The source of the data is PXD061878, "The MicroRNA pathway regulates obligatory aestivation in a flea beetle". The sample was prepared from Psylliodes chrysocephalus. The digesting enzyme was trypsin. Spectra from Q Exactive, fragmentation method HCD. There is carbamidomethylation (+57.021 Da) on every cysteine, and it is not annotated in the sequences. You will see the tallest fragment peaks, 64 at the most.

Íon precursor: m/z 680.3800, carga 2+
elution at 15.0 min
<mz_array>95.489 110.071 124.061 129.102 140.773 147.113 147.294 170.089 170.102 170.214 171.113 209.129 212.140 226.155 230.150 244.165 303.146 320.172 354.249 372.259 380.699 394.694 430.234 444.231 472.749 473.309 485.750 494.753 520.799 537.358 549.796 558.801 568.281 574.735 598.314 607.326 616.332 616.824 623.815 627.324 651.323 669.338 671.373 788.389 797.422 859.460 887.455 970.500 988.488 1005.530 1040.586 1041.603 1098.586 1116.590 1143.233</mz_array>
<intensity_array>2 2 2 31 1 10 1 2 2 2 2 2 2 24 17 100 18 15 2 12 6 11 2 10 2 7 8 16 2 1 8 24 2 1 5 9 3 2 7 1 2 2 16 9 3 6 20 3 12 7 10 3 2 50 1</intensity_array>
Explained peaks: 147.113 = y1 +K; 244.165 = y2 +P; 372.259 = y3 +K; 473.309 = y4 +T; 1040.586 = y9; 520.799 = y9(2+); 320.172 = b2 +YR; 651.323 = b5 +PAY; 788.389 = b6 +H; 394.694 = b6(2+); 887.455 = b7 +V; 444.231 = b7(2+); 988.488 = b8 +T; 494.753 = b8(2+); 1116.590 = b9 +K; 558.801 = b9(2+); 607.326 = b10(2+) +P; 129.102 = y1-18; 226.155 = y2-18; 354.249 = y3-18; 303.146 = b2-17; 970.500 = b8-18; 485.750 = b8-18(2+); 1098.586 = b9-18; 549.796 = b9-18(2+); 598.314 = b10-18(2+); 859.460 = a7; 671.373 = precursor-18(2+); 212.140 = TK-18 internal; 230.150 = TK internal; 669.338 = PAYHVT internal; 110.071 = imm. H
Interpretation: YRPAYHVTKPK
Reliability: 0.99
Modifications: none
Elemental formula: C64H98N18O15
Theoretical neutral mass: 1358.7459 Da
Share of listed intensity explained: 89%
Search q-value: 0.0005
Protein's organism: Psylliodes chrysocephalus
Observed mass: 1358.745 Da
Order taken from the database: Y1-R2, P3-Y5